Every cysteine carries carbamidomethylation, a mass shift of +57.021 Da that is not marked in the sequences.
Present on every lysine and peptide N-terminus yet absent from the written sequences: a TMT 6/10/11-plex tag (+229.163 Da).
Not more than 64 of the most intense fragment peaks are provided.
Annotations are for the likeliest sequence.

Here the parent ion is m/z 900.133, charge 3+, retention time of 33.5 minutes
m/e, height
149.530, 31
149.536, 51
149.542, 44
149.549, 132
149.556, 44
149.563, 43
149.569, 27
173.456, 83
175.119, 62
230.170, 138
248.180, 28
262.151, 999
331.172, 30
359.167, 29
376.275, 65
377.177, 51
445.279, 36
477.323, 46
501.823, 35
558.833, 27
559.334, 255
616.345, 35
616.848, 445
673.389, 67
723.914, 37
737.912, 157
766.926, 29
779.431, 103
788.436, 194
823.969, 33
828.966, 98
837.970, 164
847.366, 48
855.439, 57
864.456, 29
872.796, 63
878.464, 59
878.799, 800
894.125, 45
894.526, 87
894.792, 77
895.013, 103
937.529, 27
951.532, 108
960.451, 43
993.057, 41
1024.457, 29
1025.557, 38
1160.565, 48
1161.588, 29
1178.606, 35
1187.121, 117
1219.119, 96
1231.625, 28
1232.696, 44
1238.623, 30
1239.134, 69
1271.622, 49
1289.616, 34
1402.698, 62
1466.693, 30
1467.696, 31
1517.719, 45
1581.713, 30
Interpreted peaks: y1 = 175.119, whole tag = 230.170, y2 = 262.151, y3-H2O = 359.167, y3 = 377.177, b4++ = 445.279, b5++ = 501.823, b6++ = 559.334, b7++ = 616.848, b8++ = 673.389, b9++ = 737.912, b10-H2O++ = 779.431, b10++ = 788.436, b11-H2O++ = 828.966, b11++ = 837.970, prec-CH4SO+++ = 878.799, prec-H2O+++ = 894.125, b13++ = 951.532, y8-CH4SO = 960.451, y8 = 1024.457, y10-CH4SO = 1160.565, b17++ = 1219.119, b7 = 1232.696, y11-CH4SO = 1289.616, y12-CH4SO = 1402.698, y12 = 1466.693, y12 isotope = 1467.696, y13-CH4SO = 1517.719, y13 = 1581.713
ID: TSNKIDDIETVINM[Oxidation]LCN[Deamidated]SR
Est. probability: 99%
Modifications: oxidation on M14 and deamidation on N17; Elemental formula: C106[13C]8H194N28[15N]2O40S2; Backbone bonds with an ion: 12 of 18; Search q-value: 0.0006; Source protein: Sperm equatorial segment protein 1 (SPESP1, Q6UW49); Species: Homo sapiens; Order not shown by the fragments: T1-K4, I12-N13, M14-C16

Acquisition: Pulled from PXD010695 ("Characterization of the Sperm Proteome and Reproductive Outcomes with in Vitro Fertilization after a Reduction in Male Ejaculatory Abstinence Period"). Organism(s): Homo sapiens. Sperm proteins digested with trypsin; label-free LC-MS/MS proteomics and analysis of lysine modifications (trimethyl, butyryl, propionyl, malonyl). Conditions of this sample: material: sperm from semen; clinical group: normal. The digesting enzyme was trypsin. The instrument was Orbitrap Fusion, and the fragmentation method was HCD.